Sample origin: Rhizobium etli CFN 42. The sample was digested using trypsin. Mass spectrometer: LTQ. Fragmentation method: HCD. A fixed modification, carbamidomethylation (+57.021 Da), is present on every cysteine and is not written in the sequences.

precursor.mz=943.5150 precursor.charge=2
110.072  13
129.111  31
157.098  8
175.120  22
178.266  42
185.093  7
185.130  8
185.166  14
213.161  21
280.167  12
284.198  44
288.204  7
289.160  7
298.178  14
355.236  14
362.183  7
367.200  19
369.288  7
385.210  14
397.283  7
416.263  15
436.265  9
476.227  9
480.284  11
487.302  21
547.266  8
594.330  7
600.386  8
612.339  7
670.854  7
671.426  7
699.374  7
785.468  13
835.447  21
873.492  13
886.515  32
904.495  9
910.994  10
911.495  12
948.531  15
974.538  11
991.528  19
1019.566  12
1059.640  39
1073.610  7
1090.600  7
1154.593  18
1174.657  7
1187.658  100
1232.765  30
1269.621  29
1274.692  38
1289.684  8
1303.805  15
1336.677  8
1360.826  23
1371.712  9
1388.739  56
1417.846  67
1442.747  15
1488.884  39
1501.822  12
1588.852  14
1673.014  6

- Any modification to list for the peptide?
  No.

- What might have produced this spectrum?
  SPLSLNSPAAIANFQTVR - high

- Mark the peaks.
  y1 +R (175.120), y7 (835.447), y8 +I (948.531), y9 +A (1019.566), y10 +A (1090.600), y11 +P (1187.658), y11++ (594.330), y12 +S (1274.692), y13 +N (1388.739), y14 +L (1501.822), y15 +S (1588.852), b2 +SP (185.093), b3 +L (298.178), b4 +S (385.210), b6 +LN (612.339), b7 +S (699.374), y13-NH3 (1371.712), b3-H2O (280.167), b4-H2O (367.200), b5-H2O (480.284), a2 (157.098)

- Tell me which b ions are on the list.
  b2, b3, b4, b6 and b7.

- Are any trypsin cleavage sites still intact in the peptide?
  Missed sites: 0.

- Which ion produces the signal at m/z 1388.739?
  What appears at m/z 1388.739 is y13, namely the last 13 residues (NSPAAIANFQTVR), charge 1+.